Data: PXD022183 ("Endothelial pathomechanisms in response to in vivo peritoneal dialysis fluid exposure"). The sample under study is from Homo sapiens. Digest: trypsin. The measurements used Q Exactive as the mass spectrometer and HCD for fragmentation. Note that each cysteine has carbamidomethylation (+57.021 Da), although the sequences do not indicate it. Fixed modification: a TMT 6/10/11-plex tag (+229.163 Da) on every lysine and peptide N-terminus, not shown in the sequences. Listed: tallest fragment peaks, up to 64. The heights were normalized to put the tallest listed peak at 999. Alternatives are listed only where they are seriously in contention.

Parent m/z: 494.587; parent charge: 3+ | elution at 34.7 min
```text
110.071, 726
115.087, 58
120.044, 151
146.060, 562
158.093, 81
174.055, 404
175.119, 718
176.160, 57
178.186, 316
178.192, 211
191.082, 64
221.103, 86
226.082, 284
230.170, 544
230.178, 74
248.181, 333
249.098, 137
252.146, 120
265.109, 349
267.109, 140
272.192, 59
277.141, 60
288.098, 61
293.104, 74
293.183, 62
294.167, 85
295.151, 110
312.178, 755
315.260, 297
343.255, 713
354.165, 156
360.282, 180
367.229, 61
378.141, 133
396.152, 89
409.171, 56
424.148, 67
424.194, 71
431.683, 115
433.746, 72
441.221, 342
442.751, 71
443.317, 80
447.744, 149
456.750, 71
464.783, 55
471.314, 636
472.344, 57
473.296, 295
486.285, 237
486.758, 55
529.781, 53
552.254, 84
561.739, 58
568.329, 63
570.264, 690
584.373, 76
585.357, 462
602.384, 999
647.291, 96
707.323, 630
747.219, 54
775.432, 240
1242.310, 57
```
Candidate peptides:
  IQNW[Trp->Kynurenin]HEEHR, 0.90
Modifications: oxidation to kynurenine on W4
Matched intensity: 58%
Backbone bonds with an ion: 8 of 8
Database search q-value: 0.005
Observed mass: 1480.739 Da
Order not fixed by the main ion series: none
Fragment annotation: 175.119: y1; 312.178: y2; 441.221: y3; 570.264: y4; 707.323: y5; 354.165: y5^2+; 343.255: b1; 471.314: b2; 585.357: b3; 775.432: b4; 456.750: b5^2+; 158.093: y1-17; 294.167: y2-18; 295.151: y2-17; 424.194: y3-17; 552.254: y4-18; 561.739: y8-17^2+; 568.329: b3-17; 447.744: b5-18^2+; 315.260: a1; 443.317: a2; 249.098: internal HE-18; 267.109: internal HE; 378.141: internal HEE-18; 396.152: internal HEE; 110.071: H immonium; 230.170: tag ion